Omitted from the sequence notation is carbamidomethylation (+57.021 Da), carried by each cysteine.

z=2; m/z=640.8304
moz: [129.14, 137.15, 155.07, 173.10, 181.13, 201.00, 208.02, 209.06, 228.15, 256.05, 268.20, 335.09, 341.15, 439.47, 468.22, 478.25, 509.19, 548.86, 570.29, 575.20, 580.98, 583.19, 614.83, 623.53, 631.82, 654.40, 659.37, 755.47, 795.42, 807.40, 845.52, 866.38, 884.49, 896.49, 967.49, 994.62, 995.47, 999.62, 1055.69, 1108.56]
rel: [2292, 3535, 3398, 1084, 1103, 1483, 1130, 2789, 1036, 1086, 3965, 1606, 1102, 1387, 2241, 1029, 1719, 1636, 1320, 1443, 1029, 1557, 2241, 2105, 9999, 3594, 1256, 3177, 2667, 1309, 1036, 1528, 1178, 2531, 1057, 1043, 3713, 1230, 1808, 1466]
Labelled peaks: y1 +K[+8.0142] at 155.07, y2 +L at 268.20, y4 +TV at 468.22, y5 +D at 583.19, y6 +A at 654.40, y7 +T at 755.47, y8 +E at 884.49, y10 +GN at 1055.69, y1-H2O at 137.15, y8-H2O at 866.38, b2-H2O at 208.02, b2-NH3 at 209.06, b5-NH3 at 509.19, b8-H2O at 795.42, b9-H2O at 896.49, b10-H2O at 995.47, b11-H2O at 1108.56, prec-H2O^2 at 631.82
Suggested sequence: QPGNETADTVLK[+8.0142]
Confidence: 0.99
PTMs: a heavy SILAC label on K12; Theoretical neutral mass: 1279.6499 Da; Precursor mass error: -2.9 ppm; Intensity explained: 63%; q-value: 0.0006; Protein's organism: Homo sapiens; Order not shown by the fragments: Q1-P2, G3-N4, T9-V10

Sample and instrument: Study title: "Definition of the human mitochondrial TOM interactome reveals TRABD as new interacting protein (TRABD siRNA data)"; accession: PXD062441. Biological source: Homo sapiens. Conditions of this sample: strain: HEK293 Flp-In T-REx; material: whole cell lysate; medium: SILAC DMEM high glucose with 10% dialyzed FBS; time: 72 h after siRNA transfection; silac mix: TRABD siRNA versus non-targeting siRNA. The protease here was trypsin. Setup: Orbitrap Ascend, HCD. Fragment masses are of low resolution, good to about 0.5 m/z.